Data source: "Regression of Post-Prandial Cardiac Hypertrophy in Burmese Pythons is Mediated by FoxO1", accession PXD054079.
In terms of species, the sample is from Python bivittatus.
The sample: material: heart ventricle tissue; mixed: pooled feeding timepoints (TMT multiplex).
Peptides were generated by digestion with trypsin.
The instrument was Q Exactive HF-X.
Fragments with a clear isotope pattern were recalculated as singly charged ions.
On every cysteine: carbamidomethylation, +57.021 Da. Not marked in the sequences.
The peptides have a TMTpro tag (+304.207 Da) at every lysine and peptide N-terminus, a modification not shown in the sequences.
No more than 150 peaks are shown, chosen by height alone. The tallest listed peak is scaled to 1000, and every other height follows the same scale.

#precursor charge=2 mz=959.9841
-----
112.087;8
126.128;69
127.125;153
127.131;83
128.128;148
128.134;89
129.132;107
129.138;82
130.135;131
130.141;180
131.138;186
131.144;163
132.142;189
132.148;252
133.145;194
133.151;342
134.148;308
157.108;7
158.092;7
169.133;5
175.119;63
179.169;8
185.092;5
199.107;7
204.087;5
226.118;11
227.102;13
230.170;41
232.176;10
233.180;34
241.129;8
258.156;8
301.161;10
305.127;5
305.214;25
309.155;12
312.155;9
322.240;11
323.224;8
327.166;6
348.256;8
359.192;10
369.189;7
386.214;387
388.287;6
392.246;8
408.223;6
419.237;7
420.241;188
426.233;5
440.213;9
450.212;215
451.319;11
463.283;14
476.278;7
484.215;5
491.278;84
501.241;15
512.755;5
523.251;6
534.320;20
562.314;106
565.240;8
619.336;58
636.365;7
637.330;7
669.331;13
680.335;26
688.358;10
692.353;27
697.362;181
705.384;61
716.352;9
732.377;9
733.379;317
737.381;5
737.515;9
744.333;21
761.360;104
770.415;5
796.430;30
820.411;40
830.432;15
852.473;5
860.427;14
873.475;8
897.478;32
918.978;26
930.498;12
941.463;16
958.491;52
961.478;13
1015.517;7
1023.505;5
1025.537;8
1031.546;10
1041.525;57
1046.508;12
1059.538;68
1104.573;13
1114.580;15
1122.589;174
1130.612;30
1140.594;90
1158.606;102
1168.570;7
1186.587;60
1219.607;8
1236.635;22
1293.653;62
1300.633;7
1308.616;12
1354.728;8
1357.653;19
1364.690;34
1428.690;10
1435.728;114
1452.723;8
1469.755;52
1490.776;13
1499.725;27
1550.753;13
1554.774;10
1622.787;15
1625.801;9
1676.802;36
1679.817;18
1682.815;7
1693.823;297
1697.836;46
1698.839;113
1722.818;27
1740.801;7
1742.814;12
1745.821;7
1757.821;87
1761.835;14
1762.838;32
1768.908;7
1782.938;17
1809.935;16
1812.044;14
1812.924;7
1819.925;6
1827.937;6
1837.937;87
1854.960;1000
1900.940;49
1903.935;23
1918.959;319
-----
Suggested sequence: DAAGNPQTVPVDGAM[Oxidation]R
Certainty: secure, 99%
Modified residues: oxidation on M15
Precursor error: -0.1 ppm
Matched intensity: 70%
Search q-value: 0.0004
Source protein: Tenascin-X (TNXB, A0A9F5JBY9)
Protein's organism: Python bivittatus
Observed mass: 1917.954 Da
Order taken from the database: Q7-T8, P10-V11, G13-M15
Interpreted peaks: 112.09 R-NH3 immonium, 126.13 reporter, 127.13 reporter, 127.13 reporter, 128.13 reporter, 128.13 reporter, 129.13 reporter, 129.14 reporter, 130.14 reporter, 130.14 reporter, 131.14 reporter, 131.14 reporter, 132.14 reporter, 132.15 reporter, 133.15 reporter, 133.15 reporter, 134.15 reporter, 157.11 y1-H2O, 158.09 y1-NH3, 175.12 y1, 258.16 y2-CH4SO, 305.13 y2-NH3, 305.21 cleaved tag, 309.16 internal PQT-H2O, 312.16 internal PVD, 327.17 internal PQT, 386.21 y4-CH4SO, 392.25 a1, 420.24 b1, 426.23 internal PQTV, 440.21 internal PVDGA, 450.21 y4, 463.28 a2, 491.28 b2, 501.24 y5-CH4SO, 534.32 a3, 562.31 b3, 565.24 y5, 619.34 b4, 697.36 y7-CH4SO, 705.38 a5, 716.35 b5-NH3, 733.38 b5, 744.33 y7-NH3, 761.36 y7, 796.43 y8-CH4SO, 830.43 b6, 860.43 y8, 897.48 y9-CH4SO, 941.46 b7-NH3, 1025.54 y10-CH4SO, 1031.55 a8, 1041.53 b8-H2O, 1059.54 b8, 1122.59 y11-CH4SO, 1130.61 a9, 1140.59 b9-H2O, 1158.61 b9, 1168.57 y11-H2O, 1186.59 y11, 1236.64 y12-CH4SO, 1293.65 y13-CH4SO, 1300.63 y12, 1354.73 b11, 1357.65 y13, 1364.69 y14-CH4SO, 1428.69 y14, 1435.73 y15-CH4SO, 1452.72 b12-NH3, 1469.76 b12, 1499.73 y15, 1918.96 prec